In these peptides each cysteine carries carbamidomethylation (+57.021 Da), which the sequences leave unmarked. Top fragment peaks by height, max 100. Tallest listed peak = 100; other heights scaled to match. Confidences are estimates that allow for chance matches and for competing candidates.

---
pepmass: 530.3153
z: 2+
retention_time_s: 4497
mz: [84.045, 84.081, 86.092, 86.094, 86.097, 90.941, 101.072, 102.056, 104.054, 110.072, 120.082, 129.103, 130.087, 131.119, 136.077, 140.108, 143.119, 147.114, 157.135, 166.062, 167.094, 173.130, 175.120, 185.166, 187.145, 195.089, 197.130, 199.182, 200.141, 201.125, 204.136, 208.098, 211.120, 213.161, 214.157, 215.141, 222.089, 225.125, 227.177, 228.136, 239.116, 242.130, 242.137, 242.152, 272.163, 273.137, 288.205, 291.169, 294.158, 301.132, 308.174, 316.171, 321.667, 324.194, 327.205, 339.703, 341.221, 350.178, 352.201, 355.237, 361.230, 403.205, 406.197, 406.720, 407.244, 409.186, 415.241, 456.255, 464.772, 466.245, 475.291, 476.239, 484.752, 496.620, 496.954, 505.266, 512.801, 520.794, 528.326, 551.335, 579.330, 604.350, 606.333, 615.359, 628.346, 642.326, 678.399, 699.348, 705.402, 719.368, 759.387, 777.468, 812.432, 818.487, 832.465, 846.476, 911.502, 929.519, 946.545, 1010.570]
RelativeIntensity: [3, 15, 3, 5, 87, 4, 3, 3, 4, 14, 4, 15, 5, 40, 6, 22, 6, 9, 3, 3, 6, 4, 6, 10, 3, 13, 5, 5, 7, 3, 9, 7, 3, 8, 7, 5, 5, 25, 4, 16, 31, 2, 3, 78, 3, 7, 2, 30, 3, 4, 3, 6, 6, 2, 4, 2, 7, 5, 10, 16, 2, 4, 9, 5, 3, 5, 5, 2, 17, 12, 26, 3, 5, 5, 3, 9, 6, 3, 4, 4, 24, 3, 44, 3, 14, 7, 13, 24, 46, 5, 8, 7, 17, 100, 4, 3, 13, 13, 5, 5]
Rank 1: LQLVMK[+56.0262]SGK
Est. probability: 90%
Other possibilities: -
Mods: propionylation on K6; Chemical formula: C47H86N12O13S; Monoisotopic mass: 1058.6158 Da; Share of listed intensity explained: 54%; Backbone bonds with an ion: 8 of 8; Source protein: Large ribosomal subunit protein eL30 (RPL30, P62888); Order not shown by the fragments: none
Marked peaks: 147.114 -> y1, 204.136 -> y2, 291.169 -> y3, 475.291 -> y4, 606.333 -> y5, 705.402 -> y6, 818.487 -> y7, 946.545 -> y8, 242.152 -> b2, 355.237 -> b3, 129.103 -> y1-18, 130.087 -> y1-17, 929.519 -> y8-17, 464.772 -> y8-18(2+), 225.125 -> b2-17, 214.157 -> a2, 185.166 -> internal-LV-28, 213.161 -> internal-LV, 272.163 -> internal-K[+56.0262]S, 316.171 -> internal-MK[+56.0262], 341.221 -> internal-QLV, 403.205 -> internal-MK[+56.0262]S, 415.241 -> internal-VMK[+56.0262], 528.326 -> internal-LVMK[+56.0262], 84.045 -> imm Q-17, 84.081 -> imm K-17, 86.097 -> imm L/I, 101.072 -> imm Q, 104.054 -> imm M

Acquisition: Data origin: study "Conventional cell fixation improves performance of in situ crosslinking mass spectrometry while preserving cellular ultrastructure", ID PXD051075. Organisms in this study: Escherichia coli and Homo sapiens. Recorded for this sample: strain: A549; material: cells; treatment: no fixation; dose: 1 mM labeling reagent; time: 30 min labeling; medium: Ham's F-12K with 10% FBS. Peptides were produced with trypsin as the protease. MS2 spectra: HCD, acquired on Orbitrap Eclipse.